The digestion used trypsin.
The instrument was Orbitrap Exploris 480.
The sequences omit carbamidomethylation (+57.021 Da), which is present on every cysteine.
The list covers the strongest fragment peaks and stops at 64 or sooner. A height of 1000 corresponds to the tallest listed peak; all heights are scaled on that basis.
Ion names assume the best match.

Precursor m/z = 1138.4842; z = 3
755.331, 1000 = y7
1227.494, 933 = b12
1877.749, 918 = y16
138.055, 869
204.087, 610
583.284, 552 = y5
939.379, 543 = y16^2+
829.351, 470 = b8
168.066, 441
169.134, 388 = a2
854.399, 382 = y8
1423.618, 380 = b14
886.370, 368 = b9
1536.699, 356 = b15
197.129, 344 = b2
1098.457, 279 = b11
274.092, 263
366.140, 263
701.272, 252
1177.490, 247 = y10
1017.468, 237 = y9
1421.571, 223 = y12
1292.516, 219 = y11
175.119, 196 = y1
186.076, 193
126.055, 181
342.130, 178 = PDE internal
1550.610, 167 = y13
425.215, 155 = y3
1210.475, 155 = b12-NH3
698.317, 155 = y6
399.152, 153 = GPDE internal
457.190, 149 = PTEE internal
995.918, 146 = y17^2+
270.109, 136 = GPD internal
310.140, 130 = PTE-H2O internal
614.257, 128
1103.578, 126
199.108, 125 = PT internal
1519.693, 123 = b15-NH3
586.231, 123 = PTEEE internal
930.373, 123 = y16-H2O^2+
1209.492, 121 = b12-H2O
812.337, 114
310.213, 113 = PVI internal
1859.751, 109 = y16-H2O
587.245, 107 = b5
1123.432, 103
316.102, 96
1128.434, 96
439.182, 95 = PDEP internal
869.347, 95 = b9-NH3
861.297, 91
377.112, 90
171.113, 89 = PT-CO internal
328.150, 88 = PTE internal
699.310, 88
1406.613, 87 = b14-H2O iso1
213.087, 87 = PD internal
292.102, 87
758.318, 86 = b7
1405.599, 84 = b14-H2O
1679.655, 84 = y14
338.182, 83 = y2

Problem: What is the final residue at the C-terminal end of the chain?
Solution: Residue: arginine (R).

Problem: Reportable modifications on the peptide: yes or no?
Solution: No reportable modification.

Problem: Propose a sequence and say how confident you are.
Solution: VPTCENGAGPDEPVIPTEEEDCYVGDGTSYR (prob. 0.98)

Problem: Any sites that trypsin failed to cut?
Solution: Missed cleavages: none.